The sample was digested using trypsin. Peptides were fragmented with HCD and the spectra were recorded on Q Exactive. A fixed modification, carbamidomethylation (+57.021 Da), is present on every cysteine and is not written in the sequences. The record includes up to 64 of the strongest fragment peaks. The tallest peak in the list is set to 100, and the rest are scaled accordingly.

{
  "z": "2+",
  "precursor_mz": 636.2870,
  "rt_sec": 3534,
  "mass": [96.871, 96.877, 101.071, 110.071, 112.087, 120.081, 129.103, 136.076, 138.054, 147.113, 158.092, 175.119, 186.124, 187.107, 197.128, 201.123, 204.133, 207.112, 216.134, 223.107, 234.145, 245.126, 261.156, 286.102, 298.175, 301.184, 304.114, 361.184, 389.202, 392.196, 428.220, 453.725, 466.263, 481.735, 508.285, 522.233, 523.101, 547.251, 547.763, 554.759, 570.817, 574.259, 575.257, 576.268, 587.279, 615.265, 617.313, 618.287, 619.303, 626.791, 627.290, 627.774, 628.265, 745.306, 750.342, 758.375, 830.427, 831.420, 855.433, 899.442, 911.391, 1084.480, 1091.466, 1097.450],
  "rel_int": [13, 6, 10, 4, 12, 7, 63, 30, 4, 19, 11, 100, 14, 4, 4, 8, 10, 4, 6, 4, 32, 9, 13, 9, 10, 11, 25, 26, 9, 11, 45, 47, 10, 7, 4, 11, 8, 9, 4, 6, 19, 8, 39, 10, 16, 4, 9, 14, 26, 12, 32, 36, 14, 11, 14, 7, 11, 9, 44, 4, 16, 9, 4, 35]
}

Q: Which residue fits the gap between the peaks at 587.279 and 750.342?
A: The gap amounts to 163.063; the matching residue is tyrosine (Y) at residue mass 163.063.

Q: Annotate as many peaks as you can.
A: y1 = 175.12, y3 = 361.18, y5 = 587.28, y6 = 750.34, y7^2 = 453.73, y9^2 = 554.76, b4 = 522.23, b7 = 911.39, b9 = 1097.45, y1-NH3 = 158.09, a2 = 223.11, p-NH3^2 = 627.77, Imm-R-NH3 = 112.09, Imm-Y = 136.08

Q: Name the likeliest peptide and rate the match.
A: YSDRYPEADR
Conf.: 0.99

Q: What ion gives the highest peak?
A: It is y1 at m/z 175.119: the last residue (R), charge 1+.

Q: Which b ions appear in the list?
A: b4, b7 and b9.

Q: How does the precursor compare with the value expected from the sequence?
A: Since the calculated m/z is 636.2862, the error works out to +1.3 ppm.